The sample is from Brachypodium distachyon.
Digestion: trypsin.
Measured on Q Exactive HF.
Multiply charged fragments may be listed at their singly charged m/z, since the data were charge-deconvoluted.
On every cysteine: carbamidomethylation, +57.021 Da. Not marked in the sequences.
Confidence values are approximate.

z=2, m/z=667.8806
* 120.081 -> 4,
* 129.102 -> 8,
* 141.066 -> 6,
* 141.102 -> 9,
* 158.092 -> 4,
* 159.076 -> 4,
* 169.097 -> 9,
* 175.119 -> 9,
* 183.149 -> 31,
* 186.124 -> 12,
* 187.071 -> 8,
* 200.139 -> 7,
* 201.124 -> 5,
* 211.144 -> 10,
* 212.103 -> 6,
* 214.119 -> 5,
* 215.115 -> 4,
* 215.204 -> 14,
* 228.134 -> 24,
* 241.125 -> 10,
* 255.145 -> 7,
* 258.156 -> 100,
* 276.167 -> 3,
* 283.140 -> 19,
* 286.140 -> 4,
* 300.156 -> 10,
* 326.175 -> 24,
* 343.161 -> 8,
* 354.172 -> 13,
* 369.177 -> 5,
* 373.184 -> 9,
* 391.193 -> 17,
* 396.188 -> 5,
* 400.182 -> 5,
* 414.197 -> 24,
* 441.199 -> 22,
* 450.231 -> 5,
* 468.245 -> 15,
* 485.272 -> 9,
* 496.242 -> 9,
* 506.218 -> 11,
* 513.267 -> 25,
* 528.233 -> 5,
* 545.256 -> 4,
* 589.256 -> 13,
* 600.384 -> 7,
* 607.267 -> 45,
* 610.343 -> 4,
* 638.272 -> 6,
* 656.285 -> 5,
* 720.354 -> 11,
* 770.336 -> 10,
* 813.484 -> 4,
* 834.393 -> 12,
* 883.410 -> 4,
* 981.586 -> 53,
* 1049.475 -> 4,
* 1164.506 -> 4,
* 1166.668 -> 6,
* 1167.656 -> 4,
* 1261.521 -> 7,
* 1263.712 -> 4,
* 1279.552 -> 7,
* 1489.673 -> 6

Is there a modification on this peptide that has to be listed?
Negative.

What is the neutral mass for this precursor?
Taking the proton mass 1.00728 off the m/z and then multiplying by 2 gives 1333.747 Da.

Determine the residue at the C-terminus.
R = arginine.

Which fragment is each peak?
y1 +R = 175.119, y6 = 600.384, y8 +NV = 813.484, y10 +PA = 981.586, y13 +GGA = 1166.668, y14 +P = 1263.712, b2 +AP = 169.097, b4 +GG = 283.140, b5 +A = 354.172, y1-17 = 158.092, a2 = 141.102, a4 = 255.145

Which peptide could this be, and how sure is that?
{"APGGAPANVAIAVAR": "99%"}

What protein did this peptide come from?
fructokinase (LOC100837463, I1HU67), residues 36 to 50.

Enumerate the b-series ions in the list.
b2, b4 and b5.

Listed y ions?
y1, y6, y8, y10, y13 and y14.

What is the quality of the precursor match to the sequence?
The m/z should be 667.8806 in theory, so the error is 0.0 ppm.